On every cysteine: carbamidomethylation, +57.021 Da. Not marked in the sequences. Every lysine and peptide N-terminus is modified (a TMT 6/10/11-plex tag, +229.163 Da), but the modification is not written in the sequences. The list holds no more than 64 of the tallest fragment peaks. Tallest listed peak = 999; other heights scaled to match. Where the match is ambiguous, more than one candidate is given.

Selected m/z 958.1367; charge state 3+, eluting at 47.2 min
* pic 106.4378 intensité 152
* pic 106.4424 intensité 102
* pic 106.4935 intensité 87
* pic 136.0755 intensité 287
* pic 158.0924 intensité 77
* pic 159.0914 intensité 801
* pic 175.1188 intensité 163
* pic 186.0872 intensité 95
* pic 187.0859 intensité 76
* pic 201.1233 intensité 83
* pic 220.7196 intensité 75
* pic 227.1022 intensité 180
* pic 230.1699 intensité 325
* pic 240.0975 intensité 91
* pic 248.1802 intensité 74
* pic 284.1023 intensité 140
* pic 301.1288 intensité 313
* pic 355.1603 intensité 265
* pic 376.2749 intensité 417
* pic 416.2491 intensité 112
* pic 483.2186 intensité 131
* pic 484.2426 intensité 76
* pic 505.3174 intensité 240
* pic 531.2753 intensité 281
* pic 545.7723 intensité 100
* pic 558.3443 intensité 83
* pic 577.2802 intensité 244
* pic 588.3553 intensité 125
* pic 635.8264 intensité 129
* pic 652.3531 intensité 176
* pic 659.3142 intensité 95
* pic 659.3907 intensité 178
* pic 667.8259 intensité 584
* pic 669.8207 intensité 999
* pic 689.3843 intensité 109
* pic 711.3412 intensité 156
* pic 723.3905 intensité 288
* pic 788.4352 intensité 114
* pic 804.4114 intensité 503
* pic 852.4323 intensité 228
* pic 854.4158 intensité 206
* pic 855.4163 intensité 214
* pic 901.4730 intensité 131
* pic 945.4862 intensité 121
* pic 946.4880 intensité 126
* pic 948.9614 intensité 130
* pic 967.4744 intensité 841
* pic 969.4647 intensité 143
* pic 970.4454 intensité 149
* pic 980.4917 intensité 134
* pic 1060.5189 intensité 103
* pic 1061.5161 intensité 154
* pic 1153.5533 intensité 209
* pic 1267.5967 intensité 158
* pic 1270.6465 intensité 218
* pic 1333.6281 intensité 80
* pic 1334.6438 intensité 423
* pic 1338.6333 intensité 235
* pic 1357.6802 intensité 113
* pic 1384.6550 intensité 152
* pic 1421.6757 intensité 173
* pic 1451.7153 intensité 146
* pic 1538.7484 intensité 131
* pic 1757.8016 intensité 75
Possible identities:
1) TINMDYWNALSPEQQEAM(ox)EK (99%)
PTMs: oxidation on M18
Chemical formula: C119[13C]8H196N28[15N]2O41S2
Monoisotopic mass: 2871.3825 Da
Share of listed intensity explained: 67%
Backbone bonds with an ion: 15 of 19
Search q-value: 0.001
Species: Oceanidesulfovibrio marinus
Observed mass: 2871.388 Da
Cleavage: one end was not made by the enzyme
Order taken from the database: T1-N3, P12-Q14
Peak annotations: y1 = 376.2749; y2 = 505.3174; y3 = 652.3531; y4 = 723.3905; y5 = 852.4323; y6 = 980.4917; y9 = 1334.6438; y9^2 = 667.8259; y10 = 1421.6757; y10^2 = 711.3412; b3 = 558.3443; b4 = 689.3843; b5 = 804.4114; b6 = 967.4744; b7 = 1153.5533; b8 = 1267.5967; b9 = 1338.6333; b10 = 1451.7153; b11 = 1538.7484; y3-64 = 588.3553; y4-64 = 659.3907; y5-64 = 788.4352; y7-18^2 = 545.7723; y9-64 = 1270.6465; y9-64^2 = 635.8264; y9-17^2 = 659.3142; y10-64 = 1357.6802; NA-28 internal = 158.0924; NA internal = 186.0872; LS internal = 201.1233; PE internal = 227.1022; WN internal = 301.1288; PEQ internal = 355.1603; PEQQ internal = 483.2186; imm Y = 136.0755; imm W = 159.0914; cleaved tag = 230.1699

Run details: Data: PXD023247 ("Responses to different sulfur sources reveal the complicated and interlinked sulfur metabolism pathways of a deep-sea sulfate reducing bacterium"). Source species: Oceanidesulfovibrio marinus. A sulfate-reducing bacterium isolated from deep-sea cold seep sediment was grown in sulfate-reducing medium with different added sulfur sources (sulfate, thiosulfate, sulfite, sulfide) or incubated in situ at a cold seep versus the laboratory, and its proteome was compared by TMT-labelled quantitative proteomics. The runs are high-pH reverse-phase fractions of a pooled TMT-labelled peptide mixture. Peptides were produced with trypsin as the protease. Spectra were recorded on Q Exactive Plus using HCD fragmentation.